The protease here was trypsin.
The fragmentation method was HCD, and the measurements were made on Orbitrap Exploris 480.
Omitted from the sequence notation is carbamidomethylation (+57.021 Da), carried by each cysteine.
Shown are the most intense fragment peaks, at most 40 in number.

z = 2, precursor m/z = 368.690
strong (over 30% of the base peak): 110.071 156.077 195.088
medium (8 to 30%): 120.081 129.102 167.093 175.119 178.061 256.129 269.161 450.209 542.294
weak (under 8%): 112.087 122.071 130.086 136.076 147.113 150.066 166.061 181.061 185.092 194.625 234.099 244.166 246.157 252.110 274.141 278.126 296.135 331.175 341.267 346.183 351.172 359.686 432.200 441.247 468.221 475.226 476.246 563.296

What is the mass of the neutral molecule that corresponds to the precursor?
Applying (m/z − 1.00728) × 2 yields 735.365 Da.

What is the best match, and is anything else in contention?
GHTTAIH
Est. probability: 0.90

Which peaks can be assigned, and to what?
110.071 -> imm(H), 156.077 -> y1, 167.093 -> a2, 195.088 -> b2, 256.129 -> int TTA-H2O, 269.161 -> y2, 274.141 -> int TTA, 278.126 -> b3-H2O, 296.135 -> b3, 331.175 -> y6-H2O++, 359.686 -> precursor-H2O++, 441.247 -> y4, 450.209 -> b5-H2O, 468.221 -> b5, 542.294 -> y5, 563.296 -> b6-H2O

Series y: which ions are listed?
y1, y2, y4 and y5.

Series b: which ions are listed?
b2, b3 and b5.